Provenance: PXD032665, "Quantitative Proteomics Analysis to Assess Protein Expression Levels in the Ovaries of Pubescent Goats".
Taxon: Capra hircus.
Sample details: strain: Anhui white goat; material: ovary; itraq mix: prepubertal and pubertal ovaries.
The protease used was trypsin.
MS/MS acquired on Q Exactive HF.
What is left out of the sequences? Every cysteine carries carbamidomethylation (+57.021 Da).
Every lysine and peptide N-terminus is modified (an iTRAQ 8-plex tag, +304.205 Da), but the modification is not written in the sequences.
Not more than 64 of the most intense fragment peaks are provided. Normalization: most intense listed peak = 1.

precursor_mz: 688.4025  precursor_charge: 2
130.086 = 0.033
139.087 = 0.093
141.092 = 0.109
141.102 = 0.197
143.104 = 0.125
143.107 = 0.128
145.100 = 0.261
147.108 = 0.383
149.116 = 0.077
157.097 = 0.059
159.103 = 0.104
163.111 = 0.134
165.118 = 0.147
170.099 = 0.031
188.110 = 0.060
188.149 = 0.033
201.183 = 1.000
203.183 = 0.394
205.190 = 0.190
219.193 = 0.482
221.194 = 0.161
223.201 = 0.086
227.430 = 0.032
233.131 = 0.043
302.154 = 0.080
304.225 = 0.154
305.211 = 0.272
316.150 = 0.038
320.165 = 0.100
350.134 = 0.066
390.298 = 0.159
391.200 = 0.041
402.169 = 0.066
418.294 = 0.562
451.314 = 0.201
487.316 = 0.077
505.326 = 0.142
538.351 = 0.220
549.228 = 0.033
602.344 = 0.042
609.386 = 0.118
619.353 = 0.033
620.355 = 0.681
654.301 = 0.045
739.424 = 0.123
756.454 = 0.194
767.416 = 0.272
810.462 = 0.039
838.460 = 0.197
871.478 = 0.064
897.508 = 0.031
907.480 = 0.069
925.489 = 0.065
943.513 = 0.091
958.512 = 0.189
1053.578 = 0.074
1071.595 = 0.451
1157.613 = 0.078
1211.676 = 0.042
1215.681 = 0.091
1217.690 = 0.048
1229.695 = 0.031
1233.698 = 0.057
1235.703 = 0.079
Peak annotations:
y1 +K 451.314
y2 +S 538.351
y3 +A 609.386
y4 +F 756.454
y5 +D 871.478
y6 +S 958.512
b1 +L 418.294
b2 +S 505.326
b3 +D 620.355
b4 +F 767.416
b5 +A 838.460
b6 +S 925.489
y4-NH3 739.424
b2-H2O 487.316
b3-H2O 602.344
b6-H2O 907.480
a1 390.298
a5 810.462
int SDF 350.134
intact tag 305.211
Rank 1: LSDFASK (confidence 0.99)
Modifications: only the fixed ones | Chemical formula: C48[13C]14H102N14[15N]2O18 | Mass error: -4.6 ppm | Share of listed intensity explained: 38% | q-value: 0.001 | Protein: Vitamin D-binding protein (GC, A0A8C2RP84) | Location: 467-473 | Measured neutral mass: 1374.790 Da